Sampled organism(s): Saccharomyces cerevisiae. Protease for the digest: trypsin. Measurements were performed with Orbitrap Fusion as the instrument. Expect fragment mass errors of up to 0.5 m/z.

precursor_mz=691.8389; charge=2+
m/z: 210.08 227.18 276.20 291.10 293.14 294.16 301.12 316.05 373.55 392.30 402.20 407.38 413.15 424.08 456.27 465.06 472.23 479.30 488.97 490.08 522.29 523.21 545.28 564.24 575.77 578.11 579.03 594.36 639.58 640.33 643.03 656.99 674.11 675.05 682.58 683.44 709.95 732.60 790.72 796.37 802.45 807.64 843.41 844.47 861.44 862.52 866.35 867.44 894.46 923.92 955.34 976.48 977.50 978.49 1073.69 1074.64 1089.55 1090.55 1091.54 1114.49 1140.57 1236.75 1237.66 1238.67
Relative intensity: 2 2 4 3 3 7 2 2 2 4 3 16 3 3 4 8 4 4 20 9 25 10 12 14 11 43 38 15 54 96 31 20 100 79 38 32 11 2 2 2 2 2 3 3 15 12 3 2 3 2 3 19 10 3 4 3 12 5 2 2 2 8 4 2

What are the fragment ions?
294.16 y2, 1089.55 b9, 545.28 b9++, 1236.75 b10, 276.20 y2-H2O, 639.58 y10-H2O++, 227.18 b2-NH3, 407.38 y3 or b3, 488.97 y8++ or b8++, 522.29 b4 or y4, 861.44 b7 or y7, 976.48 y8 or b8, 682.58 precursor-H2O++, 1090.55 b9 M+1, 1237.66 b10 M+1

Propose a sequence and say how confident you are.
SRYDHTTDIFK
Chance of being right: 0.98
Competing matches: none found

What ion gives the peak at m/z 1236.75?
The signal at m/z 1236.75 is annotated b10: the first 10 residues (SRYDHTTDIF), charge 1+.

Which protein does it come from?
Small ribosomal subunit protein mS35 (RSM24, Q03976), residues 225 to 235.

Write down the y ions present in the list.
y2.